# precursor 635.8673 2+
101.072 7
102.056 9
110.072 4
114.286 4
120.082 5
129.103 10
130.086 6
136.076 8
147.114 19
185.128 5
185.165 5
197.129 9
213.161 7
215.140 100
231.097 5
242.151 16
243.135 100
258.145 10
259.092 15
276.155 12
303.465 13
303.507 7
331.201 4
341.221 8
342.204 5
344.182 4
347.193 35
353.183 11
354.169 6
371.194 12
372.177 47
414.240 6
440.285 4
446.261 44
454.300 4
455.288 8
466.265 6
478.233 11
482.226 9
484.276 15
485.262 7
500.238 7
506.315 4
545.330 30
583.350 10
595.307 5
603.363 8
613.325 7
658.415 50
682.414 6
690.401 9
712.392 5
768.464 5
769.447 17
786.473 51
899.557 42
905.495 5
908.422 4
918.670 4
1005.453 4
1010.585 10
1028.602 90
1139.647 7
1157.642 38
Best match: IEELQLVVAEK
Probability correct: 99%
Modified residues: none | Chemical formula: C57H99N13O19 | Theoretical neutral mass: 1269.7180 Da | Cleavages seen: 10 of 10 | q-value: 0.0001 | From protein: 26S proteasome regulatory subunit 8 (Rpt6, O18413) | Residues whose order the peaks leave open: none
Ions assigned:
| m/z | ion |
|---|---|
| 147.114 | y1 |
| 276.155 | y2 |
| 347.193 | y3 |
| 446.261 | y4 |
| 545.330 | y5 |
| 658.415 | y6 |
| 786.473 | y7 |
| 899.557 | y8 |
| 1028.602 | y9 |
| 1157.642 | y10 |
| 243.135 | b2 |
| 372.177 | b3 |
| 485.262 | b4 |
| 613.325 | b5 |
| 129.103 | y1-H2O |
| 130.086 | y1-NH3 |
| 258.145 | y2-H2O |
| 768.464 | y7-H2O |
| 769.447 | y7-NH3 |
| 1010.585 | y9-H2O |
| 354.169 | b3-H2O |
| 595.307 | b5-H2O |
| 215.140 | a2 |
| 344.182 | a3 |
| 185.165 | internal LV-CO |
| 213.161 | internal LV |
| 231.097 | internal EE-CO |
| 242.151 | internal LQ |
| 259.092 | internal EE |
| 341.221 | internal QLV |
| 353.183 | internal ELQ-H2O |
| 371.194 | internal ELQ |
| 440.285 | internal QLVV |
| 454.300 | internal LQLV |
| 484.276 | internal ELQL |
| 500.238 | internal EELQ |
| 101.072 | imm. Q |
| 102.056 | imm. E |

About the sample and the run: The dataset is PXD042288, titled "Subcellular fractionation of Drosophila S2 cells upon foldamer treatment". Organism of origin: Drosophila melanogaster. For digestion, trypsin was used. Fragmentation was carried out by HCD, with Q Exactive HF as the instrument.